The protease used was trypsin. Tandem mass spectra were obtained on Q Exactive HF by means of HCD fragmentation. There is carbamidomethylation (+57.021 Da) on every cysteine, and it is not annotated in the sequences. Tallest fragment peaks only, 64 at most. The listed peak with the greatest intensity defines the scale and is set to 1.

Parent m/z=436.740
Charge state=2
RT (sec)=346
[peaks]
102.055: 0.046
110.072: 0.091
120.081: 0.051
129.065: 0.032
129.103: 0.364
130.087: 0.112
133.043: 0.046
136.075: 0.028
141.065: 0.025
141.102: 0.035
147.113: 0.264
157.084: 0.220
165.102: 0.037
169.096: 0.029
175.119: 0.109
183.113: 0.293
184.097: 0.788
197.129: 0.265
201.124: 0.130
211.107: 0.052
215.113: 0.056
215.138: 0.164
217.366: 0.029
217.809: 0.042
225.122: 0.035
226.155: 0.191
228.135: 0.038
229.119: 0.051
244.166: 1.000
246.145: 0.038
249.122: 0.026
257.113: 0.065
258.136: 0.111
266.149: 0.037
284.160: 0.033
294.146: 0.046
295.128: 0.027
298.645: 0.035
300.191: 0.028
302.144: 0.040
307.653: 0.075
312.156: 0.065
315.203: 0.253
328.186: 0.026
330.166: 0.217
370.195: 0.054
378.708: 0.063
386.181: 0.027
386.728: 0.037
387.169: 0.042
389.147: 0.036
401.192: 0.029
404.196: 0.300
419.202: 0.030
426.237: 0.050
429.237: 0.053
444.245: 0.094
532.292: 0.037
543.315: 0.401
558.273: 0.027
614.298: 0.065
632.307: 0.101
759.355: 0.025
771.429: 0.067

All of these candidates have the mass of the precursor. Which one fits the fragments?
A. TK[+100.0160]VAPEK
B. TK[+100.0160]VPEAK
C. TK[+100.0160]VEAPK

Candidate C: TK[+100.0160]VEAPK.

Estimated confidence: very high
Fragment annotation: 102.055 is immonium E | 129.103 is y1-H2O | 130.087 is y1-NH3 | 147.113 is y1 | 226.155 is y2-H2O | 244.166 is y2 | 312.156 is b2-H2O | 315.203 is y3 | 330.166 is b2 | 426.237 is y4-H2O | 429.237 is b3 | 444.245 is y4 | 543.315 is y5 | 558.273 is b4 | 771.429 is y6